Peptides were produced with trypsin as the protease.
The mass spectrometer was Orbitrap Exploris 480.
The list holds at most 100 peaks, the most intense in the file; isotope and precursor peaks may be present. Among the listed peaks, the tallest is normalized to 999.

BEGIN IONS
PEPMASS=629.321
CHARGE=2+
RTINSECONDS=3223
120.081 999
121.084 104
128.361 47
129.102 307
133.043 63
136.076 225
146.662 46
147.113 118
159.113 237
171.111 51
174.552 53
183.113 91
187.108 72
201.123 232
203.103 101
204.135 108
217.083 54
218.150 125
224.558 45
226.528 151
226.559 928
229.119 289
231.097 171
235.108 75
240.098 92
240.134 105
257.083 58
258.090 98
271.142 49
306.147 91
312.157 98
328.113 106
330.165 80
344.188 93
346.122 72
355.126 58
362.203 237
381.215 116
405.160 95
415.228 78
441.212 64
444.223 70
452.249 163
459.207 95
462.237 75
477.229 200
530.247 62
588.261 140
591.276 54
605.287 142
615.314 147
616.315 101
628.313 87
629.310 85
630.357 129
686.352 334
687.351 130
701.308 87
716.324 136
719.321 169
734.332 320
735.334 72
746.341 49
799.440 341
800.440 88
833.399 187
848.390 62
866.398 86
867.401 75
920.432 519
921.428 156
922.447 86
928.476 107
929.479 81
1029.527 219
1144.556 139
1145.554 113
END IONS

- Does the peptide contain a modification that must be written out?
  Nope.

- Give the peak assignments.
  147.113 = y_1, 218.150 = y_2, 381.215 = y_3, 452.249 = y_4, 615.314 = y_5, 686.352 = y_6, 799.440 = y_7, 928.476 = y_8, 1029.527 = y_9, 1144.556 = y_10, 229.119 = b_2, 330.165 = b_3, 459.207 = b_4, 129.102 = y_1-H2O, 312.157 = b_3-H2O, 201.123 = a_2, 306.147 = int. AYA, 328.113 = int. DTE-H2O, 346.122 = int. DTE, 136.076 = imm. Y, 616.315 = y_5 13C, 687.351 = y_6 13C, 800.440 = y_7 13C, 929.479 = y_8 13C, 1145.554 = y_10 13C

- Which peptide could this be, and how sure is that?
  IDTELAYAYAK
P(correct): 99%
Likely co-fragmented peptide: EKGFPC[Carbamidomethyl]FVSVEQDGTGK (3+), giving 204.135 = y_2, 362.203 = y_4, 462.237 = b_4, 477.229 = y_5, 605.287 = y_6, 719.321 = b_6, 734.332 = y_7, 833.399 = y_8, 920.432 = y_9